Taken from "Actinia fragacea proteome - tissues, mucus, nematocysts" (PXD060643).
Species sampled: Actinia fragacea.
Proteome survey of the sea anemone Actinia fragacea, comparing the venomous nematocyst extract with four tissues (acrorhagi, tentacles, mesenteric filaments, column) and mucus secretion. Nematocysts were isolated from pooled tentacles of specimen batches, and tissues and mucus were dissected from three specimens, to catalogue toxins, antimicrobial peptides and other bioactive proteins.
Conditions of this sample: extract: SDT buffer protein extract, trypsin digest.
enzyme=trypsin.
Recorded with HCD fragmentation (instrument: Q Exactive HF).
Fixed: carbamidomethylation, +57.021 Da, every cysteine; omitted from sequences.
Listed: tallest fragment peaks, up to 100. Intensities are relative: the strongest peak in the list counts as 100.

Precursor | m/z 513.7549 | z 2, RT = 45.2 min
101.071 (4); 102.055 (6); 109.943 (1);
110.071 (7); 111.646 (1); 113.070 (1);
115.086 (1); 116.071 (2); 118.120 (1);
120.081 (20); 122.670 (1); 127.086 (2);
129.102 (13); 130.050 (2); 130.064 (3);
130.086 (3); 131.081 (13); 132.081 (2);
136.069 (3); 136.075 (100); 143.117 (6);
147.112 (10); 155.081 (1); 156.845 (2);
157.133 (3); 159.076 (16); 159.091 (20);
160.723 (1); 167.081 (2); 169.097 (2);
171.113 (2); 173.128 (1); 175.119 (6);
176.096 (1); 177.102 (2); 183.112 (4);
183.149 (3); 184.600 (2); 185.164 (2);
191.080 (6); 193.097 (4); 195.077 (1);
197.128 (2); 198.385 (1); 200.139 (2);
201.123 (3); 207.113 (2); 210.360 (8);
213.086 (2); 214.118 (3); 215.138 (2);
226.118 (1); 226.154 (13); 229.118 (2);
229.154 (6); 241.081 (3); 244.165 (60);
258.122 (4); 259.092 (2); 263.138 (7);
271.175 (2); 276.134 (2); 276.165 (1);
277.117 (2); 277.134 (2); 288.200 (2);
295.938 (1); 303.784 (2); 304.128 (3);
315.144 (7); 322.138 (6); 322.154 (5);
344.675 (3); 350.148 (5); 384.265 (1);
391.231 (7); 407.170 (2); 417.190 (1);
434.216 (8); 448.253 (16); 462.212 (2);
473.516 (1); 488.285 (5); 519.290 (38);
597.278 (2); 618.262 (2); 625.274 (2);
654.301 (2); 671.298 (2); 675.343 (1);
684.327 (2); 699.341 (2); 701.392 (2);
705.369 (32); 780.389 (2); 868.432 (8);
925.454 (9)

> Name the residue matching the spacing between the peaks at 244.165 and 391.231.
Here the gap is 147.066, a match for phenylalanine (F) with its residue mass of 147.068.

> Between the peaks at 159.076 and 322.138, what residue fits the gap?
The gap equals 163.062 and corresponds to tyrosine (Y), which has a residue mass of 163.063.

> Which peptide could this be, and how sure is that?
TGYWAGFPK, 99%

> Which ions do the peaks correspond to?
y(1): 147.112
y(2): 244.165
y(3): 391.231
y(4): 448.253
y(5): 519.290
y(6): 705.369
y(7): 868.432
y(8): 925.454
b(2): 159.076
b(3): 322.138
y(1)-H2O: 129.102
y(1)-NH3: 130.086
y(2)-H2O: 226.154
y(6)-NH3++: 344.675
b(3)-H2O: 304.128
b(6)-H2O: 618.262
a(2): 131.081
internal WA: 258.122
internal AGF: 276.134
internal WAG: 315.144
internal YW-CO: 322.154
internal YW: 350.148
internal GYW: 407.170
internal WAGF: 462.212
F immonium: 120.081
Y immonium: 136.075
W immonium: 159.091